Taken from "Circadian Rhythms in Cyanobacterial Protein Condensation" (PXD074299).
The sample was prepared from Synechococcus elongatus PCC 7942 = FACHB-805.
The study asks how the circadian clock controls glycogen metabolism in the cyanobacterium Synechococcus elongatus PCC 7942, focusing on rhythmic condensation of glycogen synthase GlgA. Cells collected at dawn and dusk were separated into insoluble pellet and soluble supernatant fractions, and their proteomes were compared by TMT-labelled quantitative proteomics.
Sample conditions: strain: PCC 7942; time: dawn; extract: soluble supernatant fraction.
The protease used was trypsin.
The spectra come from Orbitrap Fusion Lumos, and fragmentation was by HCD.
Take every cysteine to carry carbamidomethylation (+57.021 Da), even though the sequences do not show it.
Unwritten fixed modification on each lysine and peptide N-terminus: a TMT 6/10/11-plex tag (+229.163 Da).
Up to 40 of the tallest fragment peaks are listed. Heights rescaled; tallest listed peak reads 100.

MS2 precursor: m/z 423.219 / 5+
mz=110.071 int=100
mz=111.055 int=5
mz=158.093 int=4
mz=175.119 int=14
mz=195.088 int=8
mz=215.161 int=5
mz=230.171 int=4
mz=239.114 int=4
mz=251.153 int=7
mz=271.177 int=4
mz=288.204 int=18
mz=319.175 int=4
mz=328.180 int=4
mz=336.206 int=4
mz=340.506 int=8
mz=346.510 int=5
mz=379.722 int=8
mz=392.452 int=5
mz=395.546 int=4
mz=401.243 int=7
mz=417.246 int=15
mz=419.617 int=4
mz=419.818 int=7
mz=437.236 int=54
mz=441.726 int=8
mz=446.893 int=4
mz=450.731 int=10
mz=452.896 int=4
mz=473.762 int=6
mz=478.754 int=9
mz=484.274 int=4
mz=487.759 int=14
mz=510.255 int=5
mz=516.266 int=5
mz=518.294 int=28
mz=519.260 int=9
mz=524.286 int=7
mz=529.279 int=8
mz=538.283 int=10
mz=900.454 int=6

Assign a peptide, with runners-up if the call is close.
RDVASDTTHGSTHTELR
How sure: 0.99

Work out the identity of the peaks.
110.071 [immonium H], 158.093 [y1-NH3], 175.119 [y1], 195.088 [int. HG], 230.171 [cleaved tag], 239.114 [int. TH], 251.153 [b2^2], 271.177 [y2-NH3], 288.204 [y2], 319.175 [y5-H2O^2], 328.180 [y5^2], 336.206 [b4^2], 346.510 [y9^3], 379.722 [b5^2], 417.246 [y3], 419.617 [parent-H2O^5], 419.818 [parent-NH3^5], 437.236 [b6^2], 441.726 [y8-H2O^2], 450.731 [y8^2], 452.896 [b11^3], 478.754 [b7-H2O^2], 484.274 [b2-NH3], 487.759 [b7^2], 510.255 [y9-H2O^2], 518.294 [y4], 519.260 [y9^2], 529.279 [b8-H2O^2], 538.283 [b8^2], 900.454 [y8]

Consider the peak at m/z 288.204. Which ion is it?
The ion y2 gives the peak at m/z 288.204; it corresponds to the last 2 residues (LR), charge 1+.

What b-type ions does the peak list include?
b2, b4, b5, b6, b7, b8 and b11.

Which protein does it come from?
DNA-directed RNA polymerase subunit beta' (rpoC2, Q31N15), residues 840 to 856; the same sequence is also encoded elsewhere (other genes: 1).